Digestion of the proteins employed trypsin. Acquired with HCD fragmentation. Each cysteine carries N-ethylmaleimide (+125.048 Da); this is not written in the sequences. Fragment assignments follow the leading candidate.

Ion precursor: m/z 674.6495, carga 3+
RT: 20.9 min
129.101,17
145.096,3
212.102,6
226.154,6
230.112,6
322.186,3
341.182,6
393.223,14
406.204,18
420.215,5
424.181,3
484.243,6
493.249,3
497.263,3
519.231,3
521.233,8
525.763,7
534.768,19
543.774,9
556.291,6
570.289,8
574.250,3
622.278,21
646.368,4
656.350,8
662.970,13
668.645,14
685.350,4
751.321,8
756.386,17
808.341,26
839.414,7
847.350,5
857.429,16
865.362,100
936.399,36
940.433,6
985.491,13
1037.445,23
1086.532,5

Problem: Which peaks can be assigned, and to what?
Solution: y4 406.204; y5 +D 521.233; y6 +T 622.278; y7 +E 751.321; y8 +G 808.341; y9 +G 865.362; y10 +A 936.399; y11 +T 1037.445; y11++ 519.231; b2 +KP 226.154; b3 +N[Deamidated] 341.182; b7 685.350; b8 +A 756.386; b9 +T 857.429; b10 +Q 985.491; b10++ 493.249; b11 +T 1086.532; b11++ 543.774; y9-H2O 847.350; y9-H2O++ 424.181; y12-H2O++ 574.250; b9-H2O++ 420.215; b10-H2O++ 484.243; b11-H2O++ 534.768; b12-H2O++ 570.289; precursor-H2O+++ 668.645; TQ-H2O internal 212.102; TQ internal 230.112

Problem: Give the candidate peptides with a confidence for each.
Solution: KPN[Deamidated]GVSTATQTAGGETDGSSR
Conf.: 95%
Next best: nothing close

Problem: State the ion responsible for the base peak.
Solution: m/z 865.362, ion y9, the last 9 residues (GGETDGSSR), charge 1+.

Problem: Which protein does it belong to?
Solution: Cryptochrome DASH (FGENESH: predicted gene_2.527, A0A0K3CA16, Rhodotorula toruloides), residues 607 to 627; number of other genes with the same peptide: 1.

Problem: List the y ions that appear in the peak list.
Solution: y4, y5, y6, y7, y8, y9, y10 and y11.